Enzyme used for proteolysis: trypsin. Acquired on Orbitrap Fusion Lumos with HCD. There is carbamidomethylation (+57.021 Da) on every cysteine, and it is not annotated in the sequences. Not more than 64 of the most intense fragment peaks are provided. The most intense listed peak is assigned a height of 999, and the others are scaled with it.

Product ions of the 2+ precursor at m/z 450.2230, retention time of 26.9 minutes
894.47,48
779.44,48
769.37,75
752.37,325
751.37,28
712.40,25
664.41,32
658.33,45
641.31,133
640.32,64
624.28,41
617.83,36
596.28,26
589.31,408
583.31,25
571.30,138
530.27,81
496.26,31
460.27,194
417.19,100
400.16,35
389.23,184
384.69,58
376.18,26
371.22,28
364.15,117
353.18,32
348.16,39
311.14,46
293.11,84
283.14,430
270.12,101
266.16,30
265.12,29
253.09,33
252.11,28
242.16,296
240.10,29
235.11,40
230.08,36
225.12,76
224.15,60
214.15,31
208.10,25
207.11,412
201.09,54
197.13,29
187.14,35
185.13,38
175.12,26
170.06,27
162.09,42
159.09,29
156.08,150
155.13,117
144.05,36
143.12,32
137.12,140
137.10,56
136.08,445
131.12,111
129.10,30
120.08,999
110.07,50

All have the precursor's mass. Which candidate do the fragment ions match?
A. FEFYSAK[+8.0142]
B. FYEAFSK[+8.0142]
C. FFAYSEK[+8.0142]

FYEAFSK[+8.0142], choice B. Count of matched b and y ions: 2 for A, 7 for B and 2 for C.

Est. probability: 0.99
Explained peaks: 120.08 is imm F; 136.08 is imm Y; 137.12 is y1-H2O+; 155.13 is y1+; 201.09 is int EA; 207.11 is int FS-CO; 224.15 is y2-H2O+; 235.11 is int FS; 242.16 is y2+; 265.12 is int YE-CO; 283.14 is a2+; 293.11 is int YE; 311.14 is b2+; 348.16 is int EAF; 364.15 is int YEA; 371.22 is y3-H2O+; 389.23 is y3+; 460.27 is y4+; 571.30 is y5-H2O+; 589.31 is y5+; 752.37 is y6+